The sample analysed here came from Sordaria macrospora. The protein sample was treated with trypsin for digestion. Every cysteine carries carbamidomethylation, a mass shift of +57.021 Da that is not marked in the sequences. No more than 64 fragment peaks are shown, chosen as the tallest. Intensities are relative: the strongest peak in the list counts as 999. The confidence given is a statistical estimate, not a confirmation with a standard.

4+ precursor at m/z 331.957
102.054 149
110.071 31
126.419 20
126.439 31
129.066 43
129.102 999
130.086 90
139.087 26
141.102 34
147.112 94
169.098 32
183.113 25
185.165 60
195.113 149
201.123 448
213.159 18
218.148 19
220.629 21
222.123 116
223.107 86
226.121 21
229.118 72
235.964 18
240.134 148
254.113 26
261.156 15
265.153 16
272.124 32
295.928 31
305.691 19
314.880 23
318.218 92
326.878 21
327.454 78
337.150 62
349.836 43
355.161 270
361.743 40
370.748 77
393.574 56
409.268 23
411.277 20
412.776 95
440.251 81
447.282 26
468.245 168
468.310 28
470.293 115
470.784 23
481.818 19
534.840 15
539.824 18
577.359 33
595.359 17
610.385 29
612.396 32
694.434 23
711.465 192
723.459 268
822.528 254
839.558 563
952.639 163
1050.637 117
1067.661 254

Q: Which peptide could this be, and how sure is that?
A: EKDLVLRRPAK, 99%

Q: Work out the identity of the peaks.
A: a1 at 102.05; y1-H2O at 129.10; y1-NH3 at 130.09; int PA-CO at 141.10; y1 at 147.11; int PA at 169.10; int LV-CO at 185.17; y2-NH3 at 201.12; int LV at 213.16; y2 at 218.15; int DL at 229.12; b2-H2O at 240.13; y5-NH3++ at 305.69; y8+++ at 318.22; precursor-H2O++++ at 327.45; b3-H2O at 355.16; y6++ at 370.75; b10+++ at 393.57; b4-H2O at 468.25; y8-NH3++ at 468.31; y6-NH3 at 723.46; y7-NH3 at 822.53; y7 at 839.56; y8 at 952.64; y9-NH3 at 1050.64; y9 at 1067.66